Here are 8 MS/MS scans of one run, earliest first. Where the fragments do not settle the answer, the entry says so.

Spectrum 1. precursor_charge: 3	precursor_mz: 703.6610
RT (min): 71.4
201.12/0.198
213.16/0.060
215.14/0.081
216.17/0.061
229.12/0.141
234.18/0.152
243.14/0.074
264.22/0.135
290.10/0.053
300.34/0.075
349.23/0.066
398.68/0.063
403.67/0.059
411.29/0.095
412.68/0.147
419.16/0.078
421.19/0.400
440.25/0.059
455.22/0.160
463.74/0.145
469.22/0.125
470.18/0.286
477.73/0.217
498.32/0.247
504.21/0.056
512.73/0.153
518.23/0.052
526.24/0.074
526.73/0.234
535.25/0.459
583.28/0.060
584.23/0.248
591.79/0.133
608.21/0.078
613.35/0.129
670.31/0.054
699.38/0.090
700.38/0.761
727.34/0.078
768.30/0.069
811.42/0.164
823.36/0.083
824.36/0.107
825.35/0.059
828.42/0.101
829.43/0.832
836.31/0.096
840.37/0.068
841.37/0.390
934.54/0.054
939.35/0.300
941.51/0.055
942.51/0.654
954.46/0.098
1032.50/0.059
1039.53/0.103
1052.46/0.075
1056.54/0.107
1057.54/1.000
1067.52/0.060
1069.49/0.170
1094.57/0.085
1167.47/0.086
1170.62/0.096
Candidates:
1. TK(+4)S(ph)HDDGNIDLESDSFLK(+4) (strong, 95%)
Modifications: a SILAC label on K2, phosphorylation on S3 and a SILAC label on K18
Theoretical neutral mass: 2107.9551 Da
Cleavages seen: 10 of 17
Source protein: Protein SON (SON, P18583)
Peak assignments: 1057.54 -> y9, 829.43 -> y7, 700.38 -> y6, 942.51 -> y8, 535.25 -> b10-H3PO4^2+, 421.19 -> b8-H3PO4^2+, 841.37 -> b8-H3PO4, 939.35 -> b8, 470.18 -> b8^2+, 584.23 -> b10^2+, 498.32 -> y4, 477.73 -> b9-H3PO4^2+, 201.12 -> internal ID-CO, 1069.49 -> b10-H3PO4, 811.42 -> y7-H2O, 234.18 -> b2, 229.12 -> internal ID, 264.22 -> y2, 591.79 -> b11-H3PO4^2+, 613.35 -> y5, 1039.53 -> y9-H2O, 954.46 -> b9-H3PO4, 1170.62 -> y10, 411.29 -> y3, 1167.47 -> b10, 215.14 -> internal LE-CO, 727.34 -> b7-H3PO4, 243.14 -> internal LE, 216.17 -> b2-H2O, 440.25 -> b4-H3PO4, 670.31 -> b6-H3PO4, 290.10 -> internal SDS

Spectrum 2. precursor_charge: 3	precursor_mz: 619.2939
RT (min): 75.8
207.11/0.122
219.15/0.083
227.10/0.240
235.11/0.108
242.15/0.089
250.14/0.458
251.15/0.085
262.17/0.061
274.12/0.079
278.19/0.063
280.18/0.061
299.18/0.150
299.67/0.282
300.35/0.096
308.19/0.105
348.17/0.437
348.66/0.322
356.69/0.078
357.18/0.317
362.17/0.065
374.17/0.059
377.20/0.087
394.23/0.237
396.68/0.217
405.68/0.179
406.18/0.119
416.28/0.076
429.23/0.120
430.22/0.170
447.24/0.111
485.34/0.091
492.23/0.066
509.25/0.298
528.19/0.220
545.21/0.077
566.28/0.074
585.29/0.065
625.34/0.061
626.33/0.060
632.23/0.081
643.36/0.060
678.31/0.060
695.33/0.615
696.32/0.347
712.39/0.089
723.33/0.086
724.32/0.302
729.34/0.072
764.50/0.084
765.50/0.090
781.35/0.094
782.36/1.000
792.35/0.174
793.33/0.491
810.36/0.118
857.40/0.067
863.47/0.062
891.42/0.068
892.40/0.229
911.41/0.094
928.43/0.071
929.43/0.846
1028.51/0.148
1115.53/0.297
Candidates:
1. QSR(+6)S(ph)PVSVFSWDNEK(+4) (weak, 60%)
2. QS(ph)R(+6)SPVSVFSWDNEK(+4) (very weak, 35%)
The doubt is over which residue is modified.
Source protein: Aurora kinase A- and ninein-interacting protein (AUNIP, Q9H7T9)
Peak assignments, taking the likeliest candidate: 782.36 -> y6, 929.43 -> y7, 695.33 -> y5, 348.17 -> y5^2+, 724.32 -> b6-NH3, 509.25 -> y4, 1115.53 -> y9, 394.23 -> y3, 528.19 -> b4-NH3, 405.68 -> b7-H2O^2+, 1028.51 -> y8, 207.11 -> internal FS-CO, 406.18 -> b7-NH3^2+, 810.36 -> b7-H2O, 447.24 -> b4-H3PO4, 235.11 -> internal FS, 911.41 -> y7-H2O, 377.20 -> y3-NH3, 723.33 -> b6-H2O, 274.12 -> internal SW, 492.23 -> y4-NH3, 362.17 -> b6-H2O^2+, 262.17 -> y2-H2O, 280.18 -> y2, 678.31 -> y5-NH3, 643.36 -> b6-H3PO4

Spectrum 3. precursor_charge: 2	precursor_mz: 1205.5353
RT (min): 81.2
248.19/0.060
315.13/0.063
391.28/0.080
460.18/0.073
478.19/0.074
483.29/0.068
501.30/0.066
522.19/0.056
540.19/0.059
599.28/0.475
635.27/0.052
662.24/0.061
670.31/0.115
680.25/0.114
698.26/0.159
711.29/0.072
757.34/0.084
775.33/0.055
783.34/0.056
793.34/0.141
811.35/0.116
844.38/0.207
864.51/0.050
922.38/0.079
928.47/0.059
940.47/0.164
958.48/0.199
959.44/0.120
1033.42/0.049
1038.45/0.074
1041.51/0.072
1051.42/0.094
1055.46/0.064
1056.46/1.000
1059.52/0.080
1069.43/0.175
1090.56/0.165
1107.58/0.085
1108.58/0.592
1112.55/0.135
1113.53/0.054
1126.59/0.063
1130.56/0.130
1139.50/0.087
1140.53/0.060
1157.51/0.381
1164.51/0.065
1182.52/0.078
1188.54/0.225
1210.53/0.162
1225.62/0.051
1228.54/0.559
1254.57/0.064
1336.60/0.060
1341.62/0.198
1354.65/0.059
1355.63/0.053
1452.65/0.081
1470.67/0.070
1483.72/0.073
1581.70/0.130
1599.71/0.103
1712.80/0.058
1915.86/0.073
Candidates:
1. SASSYSDIEEIATPDSSAPSS(ph)PK(+4) (moderate, 80%)
2. SASSYSDIEEIATPDSSAPS(ph)SPK(+4) (very weak, 15%)
The doubt is over which residue is modified.
Source protein: Neuron navigator 1 (NAV1, Q8NEY1)
Peak assignments, taking the likeliest candidate: 1056.46 -> y10, 1228.54 -> y12, 599.28 -> y5, 1157.51 -> y11, 844.38 -> y8, 958.48 -> y10-H3PO4, 1341.62 -> y13, 1069.43 -> b10, 1210.53 -> y12-H2O, 698.26 -> b7, 793.34 -> b8-H2O, 1130.56 -> y12-H3PO4, 1581.70 -> y15-H2O, 811.35 -> b8, 670.31 -> y6, 680.25 -> b7-H2O, 1599.71 -> y15, 1051.42 -> b10-H2O, 1139.50 -> y11-H2O, 1452.65 -> y14-H2O, 1059.52 -> y11-H3PO4, 922.38 -> b9-H2O, 1182.52 -> b11, 1038.45 -> y10-H2O, 478.19 -> b5-H2O, 1470.67 -> y14, 501.30 -> y5-H3PO4, 1164.51 -> b11-H2O, 315.13 -> b4-H2O, 248.19 -> y2, 1336.60 -> b13-H2O, 1712.80 -> y16

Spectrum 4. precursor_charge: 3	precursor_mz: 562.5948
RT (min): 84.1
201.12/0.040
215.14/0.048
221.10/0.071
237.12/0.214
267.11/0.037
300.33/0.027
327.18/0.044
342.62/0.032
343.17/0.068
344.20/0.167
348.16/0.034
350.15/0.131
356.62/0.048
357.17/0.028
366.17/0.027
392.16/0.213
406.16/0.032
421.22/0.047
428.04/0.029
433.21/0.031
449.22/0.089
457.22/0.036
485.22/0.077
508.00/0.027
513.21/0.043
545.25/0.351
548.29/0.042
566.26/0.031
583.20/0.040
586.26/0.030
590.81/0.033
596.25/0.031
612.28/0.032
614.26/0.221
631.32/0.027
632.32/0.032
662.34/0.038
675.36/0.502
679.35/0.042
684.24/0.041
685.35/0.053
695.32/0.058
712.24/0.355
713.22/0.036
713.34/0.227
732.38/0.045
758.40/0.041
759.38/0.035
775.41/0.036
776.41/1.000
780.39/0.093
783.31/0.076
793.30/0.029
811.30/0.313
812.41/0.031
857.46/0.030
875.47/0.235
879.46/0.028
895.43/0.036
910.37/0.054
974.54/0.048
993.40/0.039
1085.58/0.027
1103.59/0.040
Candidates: none found

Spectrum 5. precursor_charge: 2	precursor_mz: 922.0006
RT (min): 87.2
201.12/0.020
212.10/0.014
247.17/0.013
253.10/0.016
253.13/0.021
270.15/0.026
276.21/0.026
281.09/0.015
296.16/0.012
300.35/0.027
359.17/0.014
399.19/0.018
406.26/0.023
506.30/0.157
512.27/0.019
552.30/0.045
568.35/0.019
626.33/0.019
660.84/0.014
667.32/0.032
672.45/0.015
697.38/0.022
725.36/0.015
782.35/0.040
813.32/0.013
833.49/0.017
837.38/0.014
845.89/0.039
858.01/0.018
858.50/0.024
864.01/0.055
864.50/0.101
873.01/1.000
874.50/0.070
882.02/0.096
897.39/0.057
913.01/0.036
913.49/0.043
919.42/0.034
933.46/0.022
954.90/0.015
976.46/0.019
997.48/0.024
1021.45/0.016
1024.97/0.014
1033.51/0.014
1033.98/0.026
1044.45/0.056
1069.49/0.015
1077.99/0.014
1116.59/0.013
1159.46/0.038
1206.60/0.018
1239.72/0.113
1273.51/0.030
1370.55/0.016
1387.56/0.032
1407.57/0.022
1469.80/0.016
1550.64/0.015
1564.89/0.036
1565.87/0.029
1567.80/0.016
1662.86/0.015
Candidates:
1. R(+6)IPSIVSSPLNS(ph)PLDR(+6) (weak, 40%)
Peak assignments: 873.01 -> prec-H3PO4^2+, 506.30 -> y4, 1239.72 -> b12-H3PO4, 913.49 -> prec-NH3^2+, 913.01 -> prec-H2O^2+, 1564.89 -> b15-H3PO4, 276.21 -> b2, 997.48 -> y8, 201.12 -> internal SI, 1567.80 -> y14, 1469.80 -> y14-H3PO4, 672.45 -> b6, 1662.86 -> b15, 660.84 -> b12-NH3^2+, 296.16 -> y2

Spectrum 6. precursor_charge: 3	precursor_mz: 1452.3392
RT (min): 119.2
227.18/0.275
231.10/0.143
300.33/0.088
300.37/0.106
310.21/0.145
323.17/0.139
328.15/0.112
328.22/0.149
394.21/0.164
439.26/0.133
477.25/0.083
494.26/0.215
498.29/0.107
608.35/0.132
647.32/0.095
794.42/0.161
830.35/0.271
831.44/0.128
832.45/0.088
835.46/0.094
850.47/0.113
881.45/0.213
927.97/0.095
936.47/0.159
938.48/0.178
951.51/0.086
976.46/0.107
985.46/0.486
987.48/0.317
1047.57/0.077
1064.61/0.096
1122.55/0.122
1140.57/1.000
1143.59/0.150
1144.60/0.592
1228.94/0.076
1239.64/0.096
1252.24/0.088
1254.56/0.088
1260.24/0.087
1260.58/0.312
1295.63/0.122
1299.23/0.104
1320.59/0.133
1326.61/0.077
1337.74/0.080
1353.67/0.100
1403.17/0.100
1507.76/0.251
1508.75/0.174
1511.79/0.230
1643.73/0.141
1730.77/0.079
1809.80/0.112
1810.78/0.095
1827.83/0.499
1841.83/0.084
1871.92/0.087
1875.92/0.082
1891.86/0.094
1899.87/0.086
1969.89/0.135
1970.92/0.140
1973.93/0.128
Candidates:
1. LITEPPQATLWS(ph)PSMVC(cam)GMTTPPTS(ph)PGNVPPDLSHPYSK(+4) (weak, 55%)
2. LITEPPQATLWSPSMVC(cam)GMTT(ph)PPTS(ph)PGNVPPDLSHPYSK(+4) (very weak, 10%)
3. LITEPPQATLWSPS(ph)MVC(cam)GMTTPPTS(ph)PGNVPPDLSHPYSK(+4) (very weak, 10%)
4. LITEPPQATLWS(ph)PSMVC(cam)GMTTPPT(ph)SPGNVPPDLSHPYSK(+4) (very weak, 5%)
The doubt is over which residue is modified.
Source protein: Hamartin (TSC1, Q92574)
Peak assignments, taking the likeliest candidate: 1144.60 -> y10, 987.48 -> y18^2+, 227.18 -> b2, 1511.79 -> y14, 938.48 -> y18-H3PO4^2+, 394.21 -> internal PPQA, 328.22 -> b3, 310.21 -> b3-H2O, 323.17 -> internal PPQ, 439.26 -> b4-H2O, 608.35 -> internal PPQATL, 1973.93 -> y18, 850.47 -> b8, 328.15 -> internal TEP, 498.29 -> y4, 1064.61 -> b10, 647.32 -> internal PPDLSH, 835.46 -> y7, 832.45 -> b8-H2O, 951.51 -> b9, 1875.92 -> y18-H3PO4, 1047.57 -> b10-NH3

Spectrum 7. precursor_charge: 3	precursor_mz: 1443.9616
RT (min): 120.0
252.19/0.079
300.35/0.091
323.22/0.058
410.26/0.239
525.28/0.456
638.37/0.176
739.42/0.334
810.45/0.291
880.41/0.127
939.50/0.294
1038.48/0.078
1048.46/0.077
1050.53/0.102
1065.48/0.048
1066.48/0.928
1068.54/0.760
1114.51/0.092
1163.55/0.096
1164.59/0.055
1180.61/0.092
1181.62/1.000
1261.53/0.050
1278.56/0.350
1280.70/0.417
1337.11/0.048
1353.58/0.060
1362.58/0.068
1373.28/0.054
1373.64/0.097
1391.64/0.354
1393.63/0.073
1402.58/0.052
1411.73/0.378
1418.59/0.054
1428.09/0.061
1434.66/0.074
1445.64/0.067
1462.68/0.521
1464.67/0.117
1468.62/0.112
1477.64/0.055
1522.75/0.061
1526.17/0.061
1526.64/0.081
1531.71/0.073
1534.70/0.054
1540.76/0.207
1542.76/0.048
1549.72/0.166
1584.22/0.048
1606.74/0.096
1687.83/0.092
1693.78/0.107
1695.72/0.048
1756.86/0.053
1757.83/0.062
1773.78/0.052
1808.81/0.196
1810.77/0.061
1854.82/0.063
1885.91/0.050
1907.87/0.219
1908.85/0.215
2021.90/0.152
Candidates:
1. LSDASDER(+6)GEPDLASGSDVNGS(ph)TES(ph)FEMVIEEATIDSATK(+4) (weak, 55%)
2. LSDASDER(+6)GEPDLASGSDVNGS(ph)T(ph)ESFEMVIEEATIDSATK(+4) (very weak, 20%)
3. LSDASDER(+6)GEPDLASGSDVNGST(ph)ES(ph)FEMVIEEATIDSATK(+4) (very weak, 20%)
The doubt is over which residue is modified.
Source protein: Protein FAM91A1 (FAM91A1, Q658Y4)
Peak assignments, taking the likeliest candidate: 1181.62 -> y11, 1066.48 -> b10, 1068.54 -> y10, 1462.68 -> b14, 525.28 -> y5, 1280.70 -> y12, 1411.73 -> y13, 1391.64 -> b13, 1278.56 -> b12, 739.42 -> y7, 939.50 -> y9, 810.45 -> y8, 410.26 -> y4, 1907.87 -> b19, 1540.76 -> y14, 1808.81 -> b18, 638.37 -> y6, 1549.72 -> b15, 2021.90 -> b20, 880.41 -> b8, 1693.78 -> b17, 1050.53 -> y10-H2O, 1373.64 -> b13-H2O, 1163.55 -> b11, 1606.74 -> b16, 1687.83 -> y15, 1526.64 -> y28^2+, 252.19 -> y2, 1038.48 -> a10, 1048.46 -> b10-H2O, 1531.71 -> b15-H2O, 1362.58 -> y24^2+, 1445.64 -> b14-NH3, 1854.82 -> y16, 1522.75 -> y14-H2O, 1353.58 -> y24-H2O^2+, 323.22 -> y3, 1477.64 -> y28-H3PO4^2+, 1164.59 -> y11-NH3, 1756.86 -> y16-H3PO4, 1885.91 -> y17-H3PO4, 1261.53 -> y22^2+

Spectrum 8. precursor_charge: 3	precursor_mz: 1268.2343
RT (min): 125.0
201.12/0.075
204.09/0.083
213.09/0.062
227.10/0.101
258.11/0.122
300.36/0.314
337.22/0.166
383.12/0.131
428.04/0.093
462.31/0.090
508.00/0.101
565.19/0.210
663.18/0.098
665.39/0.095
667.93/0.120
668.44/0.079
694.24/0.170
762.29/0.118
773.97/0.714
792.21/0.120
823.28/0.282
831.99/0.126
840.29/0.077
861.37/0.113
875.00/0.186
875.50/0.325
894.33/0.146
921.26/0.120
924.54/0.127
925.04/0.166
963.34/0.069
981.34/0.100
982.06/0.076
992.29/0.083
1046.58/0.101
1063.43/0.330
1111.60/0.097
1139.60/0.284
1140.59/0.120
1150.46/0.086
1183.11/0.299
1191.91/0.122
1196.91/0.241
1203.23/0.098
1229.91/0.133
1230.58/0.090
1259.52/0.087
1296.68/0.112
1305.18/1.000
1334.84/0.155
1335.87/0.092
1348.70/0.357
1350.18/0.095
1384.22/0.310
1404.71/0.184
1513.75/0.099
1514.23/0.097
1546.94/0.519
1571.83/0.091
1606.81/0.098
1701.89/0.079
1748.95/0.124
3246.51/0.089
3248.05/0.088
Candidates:
1. QEAS(ph)S(ph)DEEASPFSGEEDVSDPDALR(+6)PLLSLQWK(+4) (strong, 90%)
Modifications: phosphorylation on S4, phosphorylation on S5, a heavy SILAC label on R25 and a SILAC label on K33
Theoretical neutral mass: 3801.6581 Da
Cleavages seen: 14 of 32
Source protein: Lysine-specific demethylase 4B (KDM4B, O94953)
Peak assignments: 1305.18 -> y23^2+, 773.97 -> y13^2+, 1546.94 -> y13, 1348.70 -> y24^2+, 875.50 -> y15^2+ 13C, 1384.22 -> y25^2+, 1183.11 -> y21^2+, 1139.60 -> y20^2+, 875.00 -> y15^2+, 925.04 -> y16^2+ 13C, 337.22 -> y2, 1334.84 -> y11, 924.54 -> y16^2+, 258.11 -> b2, 667.93 -> y11^2+, 1296.68 -> y23-NH3^2+, 1046.58 -> y18^2+, 665.39 -> y5, 982.06 -> y17^2+, 201.12 -> internal LS, 213.09 -> internal DP

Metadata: The sample is from Homo sapiens. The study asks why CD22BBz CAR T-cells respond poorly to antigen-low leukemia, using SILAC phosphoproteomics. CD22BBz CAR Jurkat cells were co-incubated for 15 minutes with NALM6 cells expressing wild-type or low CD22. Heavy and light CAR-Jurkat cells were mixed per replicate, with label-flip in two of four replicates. Sample details: strain: Jurkat (CD22BBz CAR clone) co-incubated with NALM6; material: cells; time: 15 min co-incubation; extract: phosphopeptides (TiO2 and Fe-NTA enrichment); fraction: high pH fraction 11. The digest was prepared with trypsin. The mass spectrometer used was Q Exactive HF-X, with HCD as the fragmentation method.